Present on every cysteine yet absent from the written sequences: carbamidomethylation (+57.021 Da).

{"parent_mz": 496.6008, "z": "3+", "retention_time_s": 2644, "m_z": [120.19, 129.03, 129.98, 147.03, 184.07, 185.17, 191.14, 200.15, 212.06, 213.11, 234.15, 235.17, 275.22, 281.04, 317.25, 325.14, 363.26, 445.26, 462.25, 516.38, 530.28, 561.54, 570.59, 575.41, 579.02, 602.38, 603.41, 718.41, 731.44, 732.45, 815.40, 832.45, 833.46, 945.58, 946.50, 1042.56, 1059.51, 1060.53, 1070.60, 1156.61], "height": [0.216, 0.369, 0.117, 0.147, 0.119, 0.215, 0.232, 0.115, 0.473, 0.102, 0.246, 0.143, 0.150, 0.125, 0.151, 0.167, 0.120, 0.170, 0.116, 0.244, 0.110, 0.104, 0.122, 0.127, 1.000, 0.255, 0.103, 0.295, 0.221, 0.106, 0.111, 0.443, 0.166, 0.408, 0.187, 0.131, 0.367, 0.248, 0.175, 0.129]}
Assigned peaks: immonium F 120.19, y1-H2O 129.03, y1 147.03, b2 185.17, y2 275.22, y4 445.26, y5 516.38, y10++ 530.28, y11++ 579.02, y7 718.41, y8-NH3 815.40, y8 832.45, y8 isotope 833.46, y9 945.58, y9 isotope 946.50, y10-NH3 1042.56, y10 1059.51, y10 isotope 1060.53, y11 1156.61
Sequence: (ac)-AAFPNLNSDAGLKK (almost certain, 99%)
Modifications: acetylation on the N-terminus
Elemental formula: C66H106N18O21
Matched intensity: 60%
Backbone bonds with an ion: 10 of 13
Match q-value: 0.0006
Neutral mass: 1486.781 Da

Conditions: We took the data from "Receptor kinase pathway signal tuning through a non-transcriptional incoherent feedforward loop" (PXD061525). Sampled organism(s): Arabidopsis thaliana. Anti-GFP immunoprecipitation of MAKR5-GFP, SDS-PAGE, in-gel trypsin digestion (5 lane slices for shotgun, or MAKR5 band for phospho analysis); nano-LC C18 on an Orbitrap Fusion, DDA top speed, HCD, ion-trap MS2. The sample: treatment: CLE45 peptide; material: roots; dose: 20 nM; time: 3 h treatment; extract: anti-GFP immunoprecipitate, gel lane 15-250 kDa. Enzyme used for proteolysis: trypsin. Instrument = Orbitrap Fusion. Expect fragment mass errors of up to 0.5 m/z.